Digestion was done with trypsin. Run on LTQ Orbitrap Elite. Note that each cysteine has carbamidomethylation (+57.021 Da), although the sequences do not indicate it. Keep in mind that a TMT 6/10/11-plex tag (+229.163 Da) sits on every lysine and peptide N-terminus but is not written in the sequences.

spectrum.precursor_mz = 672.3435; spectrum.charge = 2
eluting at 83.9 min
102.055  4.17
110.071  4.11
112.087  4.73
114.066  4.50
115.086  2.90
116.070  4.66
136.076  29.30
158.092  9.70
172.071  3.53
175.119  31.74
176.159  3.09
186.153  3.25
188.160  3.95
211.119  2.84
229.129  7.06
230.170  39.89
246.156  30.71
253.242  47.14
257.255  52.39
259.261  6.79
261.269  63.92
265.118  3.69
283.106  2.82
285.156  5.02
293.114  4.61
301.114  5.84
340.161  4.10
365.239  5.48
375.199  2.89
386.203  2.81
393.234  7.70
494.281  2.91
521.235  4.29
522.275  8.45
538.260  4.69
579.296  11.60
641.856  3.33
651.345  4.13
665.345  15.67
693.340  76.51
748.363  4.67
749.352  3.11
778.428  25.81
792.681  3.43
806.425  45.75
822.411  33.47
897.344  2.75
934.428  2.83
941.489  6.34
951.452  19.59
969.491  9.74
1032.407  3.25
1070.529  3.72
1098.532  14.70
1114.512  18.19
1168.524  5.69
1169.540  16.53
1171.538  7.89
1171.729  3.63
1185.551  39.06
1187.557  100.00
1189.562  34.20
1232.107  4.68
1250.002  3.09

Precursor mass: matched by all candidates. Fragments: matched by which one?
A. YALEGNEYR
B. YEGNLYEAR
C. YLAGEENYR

B.

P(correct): 0.99
Peak identities:
102.055  immonium E
112.087  immonium R-NH3
136.076  immonium Y
158.092  y1-NH3
175.119  y1
229.129  y2-NH3
230.170  whole tag
246.156  y2
283.106  internal EGN-H2O
285.156  internal GNL
301.114  internal EGN
365.239  a1
375.199  y3
393.234  b1
494.281  a2
521.235  y4-NH3
522.275  b2
538.260  y4
579.296  b3
651.345  y5
665.345  a4
693.340  b4
748.363  y6-NH3
778.428  a5
806.425  b5
822.411  y7
934.428  y8-NH3
941.489  a6
951.452  y8
969.491  b6
1070.529  a7
1098.532  b7